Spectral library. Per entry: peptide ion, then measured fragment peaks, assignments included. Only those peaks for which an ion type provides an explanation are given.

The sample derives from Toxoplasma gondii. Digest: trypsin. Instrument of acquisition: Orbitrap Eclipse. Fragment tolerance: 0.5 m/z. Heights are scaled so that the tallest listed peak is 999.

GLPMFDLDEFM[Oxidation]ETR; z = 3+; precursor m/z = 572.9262
120.10	999	imm F
143.11	879	a2
171.11	450	b2
175.17	291	y1
276.34	355	y2
350.30	279	y5 2+
405.32	437	y3
406.24	160	y3 iso1
546.40	243	b5
552.32	572	y4
553.30	224	y4 iso1
699.45	435	y5
700.42	164	y5 iso1
774.24	181	y12 2+
828.45	192	y6
943.55	164	y7
Estimated probability: 99%

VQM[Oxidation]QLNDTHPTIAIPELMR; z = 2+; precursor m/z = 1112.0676
175.15	135	y1
228.13	105	b2
375.22	47	b3
402.26	48	y3-NH3
419.27	85	y3
548.42	48	y4
616.32	52	b5
628.40	64	y5-NH3
645.41	684	y5
646.42	233	y5 iso1
758.49	125	y6
804.52	51	y14 2+
829.55	292	y7
830.62	102	y7 iso1
861.07	58	y15 2+
942.47	58	y8
998.69	48	y17 2+
1043.68	53	y9
1065.74	55	b9-H2O
1083.58	156	b9
1084.52	81	b9 iso1
1140.79	999	y10
1141.79	622	y10 iso1
1277.85	153	y11
1278.86	106	y11 iso1
1378.89	168	y12
1379.90	104	y12 iso1
1465.92	58	b13
1493.90	50	y13
1494.95	52	y13 iso1
1578.95	80	b14
1607.96	119	y14
1608.96	80	y14 iso1
1720.99	66	y15
Estimated probability: 99%

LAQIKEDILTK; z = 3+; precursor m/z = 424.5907
86.21	897	imm L/I
129.10	999	y1-H2O
147.10	554	y1
157.14	577	a2
185.15	284	b2
230.22	201	y2-H2O
248.16	618	y2
313.20	240	b3
343.24	96	y3-H2O
361.28	273	y3
474.36	224	y4
475.32	92	y4 iso1
480.37	140	y8 2+
536.40	296	b5-H2O
580.08	619	y10 2+
589.45	201	y5
718.48	301	y6
719.48	178	y6 iso1
798.53	176	b7
799.56	112	b7 iso1
846.60	468	y7
847.60	234	y7 iso1
959.71	220	y8
960.67	142	y8 iso1
Estimated probability: 99%

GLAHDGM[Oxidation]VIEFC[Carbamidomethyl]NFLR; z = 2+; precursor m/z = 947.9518
110.08	875	imm H
120.07	543	imm F
175.01	373	y1
351.25	606	a4
379.24	696	b4
494.20	936	b5
698.33	666	b7
701.69	565	y11 2+
709.49	723	y5
769.45	483	a8
797.43	529	b8
827.59	800	y13 2+
856.60	879	y6
863.23	999	y14 2+
910.49	524	b9
938.63	723	prec-H2O 2+
985.62	739	y7
1039.82	383	b10
1098.68	801	y8
1099.70	646	y8 iso1
1197.80	884	y9
Estimated probability: 99%

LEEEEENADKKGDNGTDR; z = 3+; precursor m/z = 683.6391
175.38	109	y1
215.38	389	a2
243.34	294	b2
372.35	58	b3
431.86	25	y8 2+
448.42	23	y4
495.95	75	y9 2+
562.46	118	y5
563.49	39	y5 iso1
589.18	49	y11 2+
603.37	95	y16 3+
645.98	111	y12 2+
710.69	173	y13 2+
734.51	169	y7
775.23	263	y14 2+
839.76	328	y15 2+
862.59	90	y8
863.57	40	y8 iso1
904.33	999	y16 2+
968.80	401	y17 2+
990.63	72	y9
991.62	35	y9 iso1
1105.62	34	y10
Estimated probability: 99%